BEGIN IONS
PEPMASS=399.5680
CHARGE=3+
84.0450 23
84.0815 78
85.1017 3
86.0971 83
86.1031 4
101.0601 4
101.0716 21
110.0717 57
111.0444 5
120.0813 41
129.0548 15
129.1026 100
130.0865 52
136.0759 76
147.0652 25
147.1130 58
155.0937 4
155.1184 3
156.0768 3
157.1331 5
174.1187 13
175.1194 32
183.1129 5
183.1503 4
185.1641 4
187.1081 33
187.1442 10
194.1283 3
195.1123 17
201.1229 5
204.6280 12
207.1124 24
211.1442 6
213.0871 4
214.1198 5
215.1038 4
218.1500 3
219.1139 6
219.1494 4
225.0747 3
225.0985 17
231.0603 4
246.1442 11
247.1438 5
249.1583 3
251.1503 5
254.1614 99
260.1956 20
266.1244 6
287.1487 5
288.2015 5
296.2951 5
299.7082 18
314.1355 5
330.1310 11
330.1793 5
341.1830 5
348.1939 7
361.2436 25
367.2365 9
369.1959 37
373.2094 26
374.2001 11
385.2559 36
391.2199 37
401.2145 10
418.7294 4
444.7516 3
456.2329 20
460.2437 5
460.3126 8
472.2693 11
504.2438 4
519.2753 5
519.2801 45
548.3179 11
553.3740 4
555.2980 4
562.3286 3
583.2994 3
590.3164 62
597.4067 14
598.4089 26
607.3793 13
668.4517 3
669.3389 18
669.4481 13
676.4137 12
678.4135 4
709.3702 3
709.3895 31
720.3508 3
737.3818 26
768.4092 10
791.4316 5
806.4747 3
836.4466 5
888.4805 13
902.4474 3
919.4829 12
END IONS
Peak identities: 84.0450 -> Imm-Q-NH3, 84.0815 -> Imm-K-NH3, 86.0971 -> Imm-L/I, 101.0716 -> Imm-Q, 110.0717 -> Imm-H, 120.0813 -> Imm-F, 129.1026 -> y1-H2O+, 130.0865 -> y1-NH3+, 147.1130 -> y1+, 183.1129 -> internal-VT-H2O, 187.1081 -> b3-H2O++, 201.1229 -> internal-VT, 219.1139 -> internal-AF, 219.1494 -> internal-FV-CO, 247.1438 -> internal-FV, 254.1614 -> b2+, 260.1956 -> y2+, 266.1244 -> internal-HQ, 287.1487 -> b5-NH3++, 330.1793 -> internal-FVT-H2O, 348.1939 -> internal-FVT, 361.2436 -> y3+, 369.1959 -> b6++, 373.2094 -> b3-H2O+, 374.2001 -> b3-NH3+, 391.2199 -> b3+, 418.7294 -> b7++, 460.2437 -> b8-H2O++, 460.3126 -> y4+, 472.2693 -> y8++, 519.2801 -> b4+, 590.3164 -> b5+, 607.3793 -> y5+, 678.4135 -> y6+, 709.3895 -> a6+, 720.3508 -> b6-NH3+, 737.3818 -> b6+, 806.4747 -> y7+, 836.4466 -> b7+, 919.4829 -> b8-H2O+
Likeliest peptide: RPHQAFVTIK
Match confidence: very strong
Alternative assignments: none close
Modified residues: none; Elemental formula: C55H89N17O13; Monoisotopic mass: 1195.6826 Da; Precursor mass error: -0.3 ppm; Intensity explained: 64%; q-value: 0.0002; Precursor neutral mass: 1195.682 Da

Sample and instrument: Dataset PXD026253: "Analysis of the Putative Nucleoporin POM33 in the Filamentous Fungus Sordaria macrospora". The sample material stems from Sordaria macrospora. Experimental condition: material: mycelium; medium: biomalt maize medium (BMM), liquid; time: 3 days growth; extract: anti-TagRFP-T pulldown, in-gel tryptic digest. Proteins were subjected to digestion with trypsin. Instrument | Q Exactive HF. Fragment peaks have been charge-reduced to 1+ wherever their charge could be determined.